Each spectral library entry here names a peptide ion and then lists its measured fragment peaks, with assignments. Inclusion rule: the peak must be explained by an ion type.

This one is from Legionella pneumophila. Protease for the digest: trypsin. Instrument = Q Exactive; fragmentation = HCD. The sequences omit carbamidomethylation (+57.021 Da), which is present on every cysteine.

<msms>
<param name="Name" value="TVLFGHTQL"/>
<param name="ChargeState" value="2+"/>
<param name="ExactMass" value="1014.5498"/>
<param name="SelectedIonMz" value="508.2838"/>
<moz>101.071 110.072 120.081 132.102 167.093 173.128 195.088 201.123 230.113 239.114 242.150 296.135 314.207 342.156 343.197 361.208 443.203 455.240 480.256 498.267 537.278 555.288 684.346 702.357 797.430 815.441</moz>
<i>6 9 16 3 2 100 3 37 2 2 2 3 3 4 2 2 3 6 3 4 4 7 8 10 9 20</i>
<annotation>"imm Q" "imm H" "imm F" "y1" "GH-CO internal" "a2" "GH internal" "b2" "TQ internal" "HT internal" "y2-H2O" "GHT internal" "b3" "FGH internal" "y3-H2O" "y3" "FGHT internal" "LFGH internal" "y4-H2O" "y4" "y5-H2O" "y5" "y6-H2O" "y6" "y7-H2O" "y7"</annotation>
</msms>
Reliability: very strong

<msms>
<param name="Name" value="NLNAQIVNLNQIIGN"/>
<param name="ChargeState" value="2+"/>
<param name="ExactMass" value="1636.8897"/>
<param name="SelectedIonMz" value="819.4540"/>
<moz>101.071 133.061 171.113 173.056 186.087 190.082 199.180 200.139 214.155 227.175 228.134 242.150 243.109 303.166 314.146 325.150 327.203 342.177 356.193 396.188 413.214 416.250 427.230 469.277 470.236 524.246 541.273 637.331 654.357 736.399 753.425 850.442 867.467 963.527 980.552 1077.566 1094.595 1205.626 1222.653</moz>
<i>23 70 18 35 11 68 15 58 18 17 100 17 38 60 21 9 9 34 44 9 46 12 13 25 31 25 37 34 50 34 36 12 14 13 33 9 11 20 32</i>
<annotation>"imm Q" "y1" "IG internal" "y2-NH3" "NA internal" "y2" "II-CO internal" "a2" "QI-CO internal" "II internal" "b2" "QI internal" "NQ internal" "y3" "NAQ internal" "b3-NH3" "IVN internal" "b3" "LNQ internal" "b4-NH3" "b4" "y4" "LNAQ internal" "LNQI internal" "NLNQ internal" "b5-NH3" "b5" "b6-NH3" "b6" "b7-NH3" "b7" "b8-NH3" "b8" "b9-NH3" "b9" "b10-NH3" "b10" "b11-NH3" "b11"</annotation>
</msms>
Reliability: very strong